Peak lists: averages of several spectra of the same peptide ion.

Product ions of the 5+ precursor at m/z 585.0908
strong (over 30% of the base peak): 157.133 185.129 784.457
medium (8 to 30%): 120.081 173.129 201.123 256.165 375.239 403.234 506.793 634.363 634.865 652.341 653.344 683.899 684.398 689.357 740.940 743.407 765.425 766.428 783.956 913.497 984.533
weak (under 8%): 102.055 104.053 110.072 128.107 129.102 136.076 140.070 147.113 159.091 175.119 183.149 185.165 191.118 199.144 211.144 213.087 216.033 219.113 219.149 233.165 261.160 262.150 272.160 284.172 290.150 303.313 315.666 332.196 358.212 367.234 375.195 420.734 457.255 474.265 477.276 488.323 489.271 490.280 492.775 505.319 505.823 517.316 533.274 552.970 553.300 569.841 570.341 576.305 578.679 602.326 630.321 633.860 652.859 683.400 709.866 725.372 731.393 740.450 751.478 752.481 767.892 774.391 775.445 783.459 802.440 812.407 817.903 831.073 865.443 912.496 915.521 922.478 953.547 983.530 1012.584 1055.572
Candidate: SLETGNFRPVGETDSEKAFC[Carbamidomethyl]WLLHK, 90%
PTMs: carbamidomethylation on C20
Molecular formula: C130H197N35O40S
Intensity explained: 9%
Organism: Escherichia coli
Fragment matches: 102.055 E immonium, 110.072 H immonium, 120.081 F immonium, 129.102 y1-H2O, 147.113 y1, 159.091 W immonium, 173.129 a2, 201.123 b2, 284.172 y2, 709.866 y11++, 817.903 y13++, 831.073 y21+++

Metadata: Taxonomy: Escherichia coli. Fragmentation mode: HCD.